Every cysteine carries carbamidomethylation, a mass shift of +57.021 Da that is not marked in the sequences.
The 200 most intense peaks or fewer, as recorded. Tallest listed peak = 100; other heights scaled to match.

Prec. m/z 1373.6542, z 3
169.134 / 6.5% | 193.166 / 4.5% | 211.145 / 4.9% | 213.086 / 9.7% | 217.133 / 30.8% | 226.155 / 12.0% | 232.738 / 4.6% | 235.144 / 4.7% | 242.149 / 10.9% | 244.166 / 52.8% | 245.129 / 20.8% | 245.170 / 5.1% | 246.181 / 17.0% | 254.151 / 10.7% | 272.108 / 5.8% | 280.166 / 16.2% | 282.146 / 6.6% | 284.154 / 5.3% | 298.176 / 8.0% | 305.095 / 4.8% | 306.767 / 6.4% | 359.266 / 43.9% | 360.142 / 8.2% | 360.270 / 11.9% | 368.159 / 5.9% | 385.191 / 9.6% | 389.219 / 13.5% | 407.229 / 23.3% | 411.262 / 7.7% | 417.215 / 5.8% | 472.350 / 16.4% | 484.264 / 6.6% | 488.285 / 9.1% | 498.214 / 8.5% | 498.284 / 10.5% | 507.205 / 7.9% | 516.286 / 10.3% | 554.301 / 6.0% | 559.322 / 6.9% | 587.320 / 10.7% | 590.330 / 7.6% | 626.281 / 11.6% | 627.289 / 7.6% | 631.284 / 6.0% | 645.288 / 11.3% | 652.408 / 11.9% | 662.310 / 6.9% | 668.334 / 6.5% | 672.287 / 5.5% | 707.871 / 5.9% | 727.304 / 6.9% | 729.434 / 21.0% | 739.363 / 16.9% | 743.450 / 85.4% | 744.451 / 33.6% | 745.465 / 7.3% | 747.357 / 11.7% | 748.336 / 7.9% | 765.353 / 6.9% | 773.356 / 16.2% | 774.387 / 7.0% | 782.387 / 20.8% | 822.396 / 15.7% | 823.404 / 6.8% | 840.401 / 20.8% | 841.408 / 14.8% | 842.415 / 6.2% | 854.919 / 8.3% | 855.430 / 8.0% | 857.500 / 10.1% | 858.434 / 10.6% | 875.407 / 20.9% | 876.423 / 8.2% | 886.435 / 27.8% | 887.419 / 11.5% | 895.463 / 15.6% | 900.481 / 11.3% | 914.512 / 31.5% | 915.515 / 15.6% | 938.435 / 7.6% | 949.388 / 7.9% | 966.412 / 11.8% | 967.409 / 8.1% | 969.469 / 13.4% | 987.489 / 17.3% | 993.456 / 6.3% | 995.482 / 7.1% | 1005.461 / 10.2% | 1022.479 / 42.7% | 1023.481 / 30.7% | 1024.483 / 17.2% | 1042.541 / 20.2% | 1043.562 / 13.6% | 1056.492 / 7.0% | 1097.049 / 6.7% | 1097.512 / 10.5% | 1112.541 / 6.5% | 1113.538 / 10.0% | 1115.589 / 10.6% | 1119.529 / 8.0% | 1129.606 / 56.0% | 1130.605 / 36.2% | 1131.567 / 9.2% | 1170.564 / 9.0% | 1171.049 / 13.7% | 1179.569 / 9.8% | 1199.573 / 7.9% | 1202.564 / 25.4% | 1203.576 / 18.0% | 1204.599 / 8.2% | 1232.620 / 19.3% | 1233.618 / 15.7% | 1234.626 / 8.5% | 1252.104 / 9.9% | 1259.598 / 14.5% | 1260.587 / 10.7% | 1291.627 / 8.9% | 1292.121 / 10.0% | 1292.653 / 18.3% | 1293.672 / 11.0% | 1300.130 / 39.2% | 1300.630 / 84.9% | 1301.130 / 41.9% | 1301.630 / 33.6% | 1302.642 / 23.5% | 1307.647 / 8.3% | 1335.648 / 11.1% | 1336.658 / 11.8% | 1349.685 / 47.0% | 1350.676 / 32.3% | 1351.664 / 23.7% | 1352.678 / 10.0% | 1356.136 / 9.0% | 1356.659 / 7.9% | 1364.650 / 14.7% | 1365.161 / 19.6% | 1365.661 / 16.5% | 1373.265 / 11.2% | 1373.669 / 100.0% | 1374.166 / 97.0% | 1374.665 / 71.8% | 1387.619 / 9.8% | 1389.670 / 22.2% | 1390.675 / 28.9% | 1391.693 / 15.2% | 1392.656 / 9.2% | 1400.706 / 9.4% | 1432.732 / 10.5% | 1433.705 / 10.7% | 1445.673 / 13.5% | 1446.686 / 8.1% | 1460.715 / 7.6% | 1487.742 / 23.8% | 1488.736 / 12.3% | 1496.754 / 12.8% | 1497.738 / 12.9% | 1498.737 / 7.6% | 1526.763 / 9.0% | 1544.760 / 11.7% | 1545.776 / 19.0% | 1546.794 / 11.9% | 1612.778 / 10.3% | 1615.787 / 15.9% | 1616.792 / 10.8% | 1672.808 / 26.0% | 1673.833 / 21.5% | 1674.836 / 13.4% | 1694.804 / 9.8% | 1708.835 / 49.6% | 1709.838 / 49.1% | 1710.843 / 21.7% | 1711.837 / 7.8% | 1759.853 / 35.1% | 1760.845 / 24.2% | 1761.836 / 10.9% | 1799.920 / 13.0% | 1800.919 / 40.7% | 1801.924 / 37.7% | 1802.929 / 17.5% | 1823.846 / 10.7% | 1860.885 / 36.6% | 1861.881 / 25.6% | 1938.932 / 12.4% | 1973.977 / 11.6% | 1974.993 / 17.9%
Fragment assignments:
246.181 → y2 +VK
359.266 → y3 +L
472.350 → y4 +I
729.434 → y6 +PC
1115.589 → y10
668.334 → y12 2+ +GY
1694.804 → y15 +PDF
254.151 → b3 +GPV
417.215 → b4 +Y
516.286 → b5 +V
587.320 → b6 +A
747.357 → b7 +C
875.407 → b8 +Q
1022.479 → b9 +F
1119.529 → b10 +P
1232.620 → b11 +I
1432.732 → b13 +SL
1005.461 → b9-NH3
1973.977 → b18-H2O
226.155 → a3
389.219 → a4
488.285 → a5
559.322 → a6
360.270 → y3 isotope
1023.481 → b9 isotope
1024.483 → b9 2nd isotope
1233.618 → b11 isotope
1234.626 → b11 2nd isotope
1974.993 → b18-H2O isotope
Candidate peptides: {"GPVYVACQFPISLLQACSGM[+15.9949]NDPDFGYSQGNPCILVK": "90%"}
Molecular formula: C181H276N46O56S4; Error: +8.8 ppm; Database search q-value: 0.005; Protein's organism: Homo sapiens

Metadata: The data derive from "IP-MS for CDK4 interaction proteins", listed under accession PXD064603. Sample from Homo sapiens. Experimental condition: strain: HEK-293T; material: cells; genotype: Flag-CDK4 overexpression; treatment: anti-Flag immunoprecipitation; time: 48 h after transfection; extract: Flag M2-agarose pull-down, SDS-PAGE. Enzymatic digestion was performed using trypsin. The fragmentation method was HCD, and the measurements were made on Orbitrap Fusion Lumos.